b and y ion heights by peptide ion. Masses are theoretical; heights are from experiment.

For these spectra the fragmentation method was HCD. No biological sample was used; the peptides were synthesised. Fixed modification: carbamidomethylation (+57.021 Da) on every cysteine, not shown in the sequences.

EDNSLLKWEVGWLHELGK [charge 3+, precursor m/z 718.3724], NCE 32
147.113, 29 [y1] / 204.134, 35 [y2] / 245.077, 18 [b2] / 292.164, 21 [y5^2] / 317.218, 29 [y3] / 348.706, 12 [y6^2]
441.745, 12 [y7^2] / 446.152, 13 [b4] / 446.261, 29 [y4] / 470.256, 30 [y8^2] / 519.790, 23 [y9^2] / 559.236, 12 [b5]
583.320, 90 [y5] / 672.320, 12 [b6] / 677.351, 13 [y11^2] / 696.404, 73 [y6] / 741.399, 32 [y12^2] / 797.941, 25 [y13^2]
854.483, 8 [y14^2] / 882.483, 26 [y7] / 897.999, 14 [y15^2] / 939.505, 100 [y8] / 955.020, 14 [y16^2] / 986.494, 14 [b8]
1004.002, 6 [b17^2] / 1012.534, 9 [y17^2] / 1038.573, 35 [y9] / 1115.537, 19 [b9] / 1167.616, 21 [y10] / 1214.605, 8 [b10]
1271.627, 10 [b11] / 1353.695, 26 [y11]

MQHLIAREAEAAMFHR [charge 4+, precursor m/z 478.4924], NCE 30
156.593, 5 [y2^2] / 175.119, 37 [y1] / 230.127, 17 [y3^2] / 260.106, 17 [b2] / 295.647, 15 [y4^2] / 312.178, 43 [y2]
331.166, 9 [y5^2] / 366.684, 3 [y6^2] / 393.869, 3 [b10^3] / 397.165, 16 [b3] / 441.228, 7 [b12^3] / 459.246, 100 [y3]
467.907, 3 [y12^3] / 505.601, 3 [y13^3] / 510.249, 8 [b4] / 525.779, 12 [b9^2] / 551.288, 75 [y14^3] / 590.287, 95 [y4]
609.296, 3 [y10^2] / 623.333, 3 [b5] / 625.819, 67 [b11^2] / 644.814, 21 [y11^2] / 661.338, 92 [b12^2] / 701.356, 45 [y12^2]
732.361, 7 [y6] / 757.898, 32 [y13^2] / 861.404, 3 [y7] / 1050.551, 3 [b9] / 1321.668, 3 [b12]

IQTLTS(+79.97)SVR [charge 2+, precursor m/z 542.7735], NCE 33
175.119, 34 [y1] / 242.150, 100 [b2] / 274.187, 42 [y2] / 343.198, 35 [b3] / 528.218, 9 [y4] / 629.265, 38 [y5]
742.349, 21 [y6] / 843.397, 82 [y7]

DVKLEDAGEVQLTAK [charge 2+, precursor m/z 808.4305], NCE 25
147.113, 9 [y1] / 215.103, 3 [b2] / 218.150, 13 [y2] / 319.198, 18 [y3] / 343.198, 16 [b3] / 432.282, 10 [y4]
456.282, 43 [b4] / 560.340, 14 [y5] / 585.324, 28 [b5] / 592.793, 3 [b11^2] / 637.335, 1 [y12^2] / 649.335, 2 [b12^2]
659.409, 11 [y6] / 699.859, 3 [b13^2] / 700.351, 25 [b6] / 701.383, 100 [y13^2] / 735.378, 2 [b14^2] / 750.917, 60 [y14^2]
771.388, 13 [b7] / 788.451, 6 [y7] / 828.410, 2 [b8] / 845.473, 34 [y8] / 916.510, 32 [y9] / 957.452, 7 [b9]
1031.537, 34 [y10] / 1056.521, 6 [b10] / 1160.579, 51 [y11] / 1184.579, 5 [b11] / 1273.663, 36 [y12] / 1297.663, 3 [b12]

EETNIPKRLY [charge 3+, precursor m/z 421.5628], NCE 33
182.081, 2 [y1] / 338.711, 26 [y5^2] / 395.253, 6 [y6^2] / 451.266, 6 [y3] / 452.274, 5 [y7^2] / 502.798, 15 [y8^2]
567.319, 1 [y9^2] / 579.361, 12 [y4] / 676.414, 100 [y5] / 789.498, 7 [y6] / 903.541, 3 [y7]

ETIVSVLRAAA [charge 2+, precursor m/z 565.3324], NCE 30
161.092, 3 [y2] / 231.098, 16 [b2] / 344.182, 15 [b3] / 388.230, 9 [y4] / 393.745, 2 [y8^2] / 443.250, 4 [b4]
485.290, 1 [b9^2] / 501.314, 22 [y5] / 600.383, 19 [y6] / 687.415, 100 [y7] / 786.483, 53 [y8] / 898.536, 2 [b8]
899.567, 14 [y9] / 969.573, 1 [b9]

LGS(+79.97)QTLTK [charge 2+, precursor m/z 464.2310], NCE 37
147.113, 71 [y1] / 171.113, 36 [b2] / 248.160, 100 [y2] / 338.111, 3 [b3] / 361.245, 54 [y3] / 462.292, 48 [y4]
590.351, 9 [y5] / 757.349, 3 [y6] / 814.371, 3 [y7]

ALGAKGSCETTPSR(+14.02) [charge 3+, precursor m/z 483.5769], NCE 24
185.128, 16 [b2] / 187.113, 5 [y3^2] / 189.135, 2 [y1] / 237.637, 2 [y4^2] / 242.150, 1 [b3] / 373.219, 26 [y3]
437.708, 3 [b9^2] / 474.267, 13 [y4] / 488.232, 3 [b10^2] / 568.772, 4 [y10^2] / 575.315, 14 [y5] / 604.290, 3 [y11^2]
632.801, 100 [y12^2] / 689.343, 5 [y13^2] / 704.357, 3 [y6] / 745.366, 2 [b8] / 874.409, 4 [b9] / 975.456, 1 [b10]
1008.441, 3 [y9]

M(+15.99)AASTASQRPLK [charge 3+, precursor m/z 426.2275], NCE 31
147.113, 96 [y1] / 219.080, 46 [b2] / 260.197, 7 [y2] / 290.117, 23 [b3] / 321.208, 6 [y5^2] / 357.250, 27 [y3]
364.724, 39 [y6^2] / 400.243, 79 [y7^2] / 450.767, 63 [y8^2] / 460.716, 6 [b9^2] / 494.283, 89 [y9^2] / 509.243, 6 [b10^2]
513.351, 30 [y4] / 529.801, 74 [y10^2] / 565.320, 41 [y11^2] / 641.409, 37 [y5] / 728.441, 100 [y6] / 799.478, 61 [y7]
900.526, 23 [y8] / 987.558, 13 [y9]